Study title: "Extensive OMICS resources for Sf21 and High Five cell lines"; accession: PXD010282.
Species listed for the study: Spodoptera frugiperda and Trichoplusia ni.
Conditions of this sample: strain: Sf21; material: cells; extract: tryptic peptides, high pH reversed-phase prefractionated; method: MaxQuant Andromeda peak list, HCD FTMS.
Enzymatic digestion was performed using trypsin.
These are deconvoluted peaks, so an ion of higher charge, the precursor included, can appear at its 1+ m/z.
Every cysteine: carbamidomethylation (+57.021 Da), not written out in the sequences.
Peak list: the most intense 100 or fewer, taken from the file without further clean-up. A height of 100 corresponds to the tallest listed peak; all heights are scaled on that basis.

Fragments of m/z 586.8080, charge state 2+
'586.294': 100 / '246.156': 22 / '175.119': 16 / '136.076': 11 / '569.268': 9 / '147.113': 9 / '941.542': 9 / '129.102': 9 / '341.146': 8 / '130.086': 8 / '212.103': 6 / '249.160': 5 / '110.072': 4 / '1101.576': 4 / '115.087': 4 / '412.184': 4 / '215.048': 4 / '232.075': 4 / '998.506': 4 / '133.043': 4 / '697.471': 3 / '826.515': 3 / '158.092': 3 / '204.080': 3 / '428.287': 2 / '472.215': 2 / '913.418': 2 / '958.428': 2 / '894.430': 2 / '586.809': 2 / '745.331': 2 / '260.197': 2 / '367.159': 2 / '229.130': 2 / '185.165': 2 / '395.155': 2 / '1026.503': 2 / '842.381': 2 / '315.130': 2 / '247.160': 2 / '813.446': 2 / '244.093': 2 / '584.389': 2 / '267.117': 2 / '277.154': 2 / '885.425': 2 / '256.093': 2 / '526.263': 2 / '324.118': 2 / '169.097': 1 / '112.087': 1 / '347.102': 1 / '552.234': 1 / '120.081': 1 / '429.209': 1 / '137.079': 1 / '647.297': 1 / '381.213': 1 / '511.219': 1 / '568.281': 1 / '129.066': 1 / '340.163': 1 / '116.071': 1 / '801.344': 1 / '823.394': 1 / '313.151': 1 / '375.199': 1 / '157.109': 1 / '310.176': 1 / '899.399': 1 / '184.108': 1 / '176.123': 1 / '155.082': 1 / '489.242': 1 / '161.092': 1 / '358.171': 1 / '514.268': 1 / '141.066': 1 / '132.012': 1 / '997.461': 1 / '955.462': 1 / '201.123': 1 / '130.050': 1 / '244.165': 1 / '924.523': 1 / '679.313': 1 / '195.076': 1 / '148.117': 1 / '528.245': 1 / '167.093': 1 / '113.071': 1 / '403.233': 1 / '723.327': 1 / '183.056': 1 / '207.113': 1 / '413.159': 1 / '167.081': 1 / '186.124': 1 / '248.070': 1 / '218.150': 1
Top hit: ACDELRPALK, 0.99
Chemical formula: C49H85N15O16S | Error: -0.4 ppm | Bond coverage: 9 of 9 | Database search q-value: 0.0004 | Measured neutral mass: 1171.601 Da | Order not shown by the fragments: none
Identified fragments: 112.09: Imm-R-17, 129.10: y1-18, 130.09: y1-17, 133.04: Imm-C(cam), 147.11: y1, 148.12: y1+i, 204.08: a2, 232.08: b2, 260.20: y2, 347.10: b3, 428.29: y4, 584.39: y5, 586.81: p(2+), 697.47: y6, 745.33: b6, 826.52: y7, 842.38: b7, 885.43: a8, 913.42: b8, 924.52: y8-17, 941.54: y8, 998.51: a9, 1026.50: b9, 1101.58: y9